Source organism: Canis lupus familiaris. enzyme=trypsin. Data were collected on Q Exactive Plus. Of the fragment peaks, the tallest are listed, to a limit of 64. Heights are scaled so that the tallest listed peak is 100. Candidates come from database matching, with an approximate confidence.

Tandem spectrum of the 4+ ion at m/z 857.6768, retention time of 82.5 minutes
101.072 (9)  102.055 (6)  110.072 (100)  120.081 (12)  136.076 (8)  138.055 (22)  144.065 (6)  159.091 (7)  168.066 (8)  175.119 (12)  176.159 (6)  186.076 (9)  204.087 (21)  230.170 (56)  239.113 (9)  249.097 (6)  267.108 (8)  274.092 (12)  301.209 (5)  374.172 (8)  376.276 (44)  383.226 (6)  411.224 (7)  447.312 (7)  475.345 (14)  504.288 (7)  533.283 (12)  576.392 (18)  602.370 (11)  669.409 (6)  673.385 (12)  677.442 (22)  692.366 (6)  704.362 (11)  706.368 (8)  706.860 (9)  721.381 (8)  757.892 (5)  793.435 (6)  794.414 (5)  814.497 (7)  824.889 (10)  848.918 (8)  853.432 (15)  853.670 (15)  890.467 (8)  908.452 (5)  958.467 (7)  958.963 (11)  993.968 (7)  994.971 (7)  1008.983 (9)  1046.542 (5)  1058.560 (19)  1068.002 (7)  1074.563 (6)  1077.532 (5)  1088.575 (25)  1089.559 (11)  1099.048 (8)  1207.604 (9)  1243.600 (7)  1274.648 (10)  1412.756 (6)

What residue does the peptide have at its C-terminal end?
The residue is lysine (K).

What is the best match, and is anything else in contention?
WEK[TMT6plex]PFEVEHTTEEDFHVDEHTTVK[TMT6plex] 0.99

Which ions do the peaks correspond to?
376.276 = y(1) +K[TMT6plex], 475.345 = y(2) +V, 576.392 = y(3) +T, 677.442 = y(4) +T, 814.497 = y(5) +H, 1058.560 = y(7) +DE, 721.381 = y(10)^2+ +FHV, 958.467 = y(14)^2+, 1008.983 = y(15)^2+ +T, 1077.532 = y(16)^2+ +H, 673.385 = b(3) +WEK[TMT6plex], 1046.542 = b(6) +PFE, 1274.648 = b(8) +VE, 706.368 = b(9)^2+ +H, 993.968 = b(14)^2+, 853.432 = prec-NH3^4+, 239.113 = internal HT, 249.097 = internal EH-H2O, 267.108 = internal EH, 374.172 = internal PFE, 102.055 = imm(E), 110.072 = imm(H), 120.081 = imm(F), 159.091 = imm(W), 230.170 = cleaved tag, 958.963 = y(14)^2+ isotope

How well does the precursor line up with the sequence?
m/z (calc) = 857.6766; error = +0.2 ppm.

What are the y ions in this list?
y1, y2, y3, y4, y5, y7, y10, y14, y15 and y16.